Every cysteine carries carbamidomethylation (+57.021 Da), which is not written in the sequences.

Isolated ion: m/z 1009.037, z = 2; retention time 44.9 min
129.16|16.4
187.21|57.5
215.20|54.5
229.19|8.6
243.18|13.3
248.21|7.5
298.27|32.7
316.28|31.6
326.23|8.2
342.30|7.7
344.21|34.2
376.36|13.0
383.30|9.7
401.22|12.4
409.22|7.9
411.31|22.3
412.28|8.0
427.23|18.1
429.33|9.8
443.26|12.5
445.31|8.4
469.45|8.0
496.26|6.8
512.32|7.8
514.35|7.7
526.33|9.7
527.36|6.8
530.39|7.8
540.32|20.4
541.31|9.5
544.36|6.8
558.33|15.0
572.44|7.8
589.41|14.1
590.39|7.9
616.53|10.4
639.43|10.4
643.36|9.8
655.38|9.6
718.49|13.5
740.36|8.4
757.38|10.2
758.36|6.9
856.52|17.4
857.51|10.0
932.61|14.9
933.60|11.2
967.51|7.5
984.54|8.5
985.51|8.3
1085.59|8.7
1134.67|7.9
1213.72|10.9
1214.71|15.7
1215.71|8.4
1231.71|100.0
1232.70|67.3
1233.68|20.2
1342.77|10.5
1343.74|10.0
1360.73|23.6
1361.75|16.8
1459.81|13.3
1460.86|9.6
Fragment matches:
- y2, 248.21
- y3, 376.36
- y5, 589.41
- y6, 718.49
- y8, 932.61
- y10, 1134.67
- y11, 1231.71
- y11^2, 616.53
- y12, 1360.73
- y13, 1459.81
- b2, 215.20
- b3, 316.28
- b4, 429.33
- b5, 558.33
- b10, 1085.59
- y1-18, 129.16
- y5-17, 572.44
- y11-18, 1213.72
- y11-17, 1214.71
- y12-18, 1342.77
- b3-18, 298.27
- b4-18, 411.31
- b5-18, 540.32
- b6-18, 639.43
- a2, 187.21
- a5, 530.39
- b5-18 13C, 541.31
- y8 13C, 933.60
- y11-17 13C, 1215.71
- y11 13C, 1232.70
- y12 13C, 1361.75
- y13 13C, 1460.86
Best match: TITLEVEPSDTIENVKTK
Posterior probability: 99%
Alternative assignments: none in contention
Elemental formula: C87H149N21O33
Calculated mass: 2016.0627 Da
Matched intensity: 67%
Bonds covered: 12 of 17
Observed mass: 2016.059 Da
Order taken from the database: T1-I2, S9-D10, T11-I12, N14-V15, T17-K18

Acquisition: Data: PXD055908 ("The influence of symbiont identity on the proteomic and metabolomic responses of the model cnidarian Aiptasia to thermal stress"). Species sampled: Exaiptasia diaphana. Conditions of this sample: material: host tissue fraction (symbionts removed). The proteins underwent trypsin digestion. MS/MS on Orbitrap Fusion Lumos, fragmentation by HCD. Fragment tolerance: 0.5 m/z.